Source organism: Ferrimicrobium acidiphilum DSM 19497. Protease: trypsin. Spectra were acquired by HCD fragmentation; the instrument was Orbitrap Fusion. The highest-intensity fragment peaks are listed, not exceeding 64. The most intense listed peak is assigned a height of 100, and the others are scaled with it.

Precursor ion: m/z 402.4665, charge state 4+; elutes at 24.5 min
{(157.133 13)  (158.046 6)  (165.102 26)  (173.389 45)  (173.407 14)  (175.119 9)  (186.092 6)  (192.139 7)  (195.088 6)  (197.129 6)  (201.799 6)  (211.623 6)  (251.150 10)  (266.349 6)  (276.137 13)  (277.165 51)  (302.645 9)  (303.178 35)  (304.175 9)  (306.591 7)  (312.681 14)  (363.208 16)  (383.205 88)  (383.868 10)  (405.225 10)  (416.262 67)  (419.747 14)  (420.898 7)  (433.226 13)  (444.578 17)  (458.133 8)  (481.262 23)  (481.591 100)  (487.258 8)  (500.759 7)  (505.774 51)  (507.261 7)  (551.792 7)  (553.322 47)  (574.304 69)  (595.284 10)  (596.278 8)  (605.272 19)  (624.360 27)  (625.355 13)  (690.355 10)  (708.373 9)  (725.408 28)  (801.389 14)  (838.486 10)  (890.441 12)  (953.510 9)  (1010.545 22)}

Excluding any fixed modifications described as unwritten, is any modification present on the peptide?
No, none to report.

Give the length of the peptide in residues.
14 residues long.

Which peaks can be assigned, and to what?
175.119 [y1], 303.178 [y2], 416.262 [y3], 553.322 [y4], 277.165 [y4^2+], 624.360 [y5], 312.681 [y5^2+], 725.408 [y6], 363.208 [y6^2+], 838.486 [y7], 419.747 [y7^2+], 953.510 [y8], 1010.545 [y9], 505.774 [y9^2+], 574.304 [y10^2+], 383.205 [y10^3+], 420.898 [y11^3+], 444.578 [y12^3+], 487.258 [y13^3+], 276.137 [b2], 304.175 [y5-NH3^2+], 708.373 [y6-NH3], 195.088 [HG internal], 251.150 [IH internal]

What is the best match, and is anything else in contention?
FQAIHGDLTAHIQR
Chance of being right: 0.99

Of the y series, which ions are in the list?
y1, y2, y3, y4, y5, y6, y7, y8, y9, y10, y11, y12 and y13.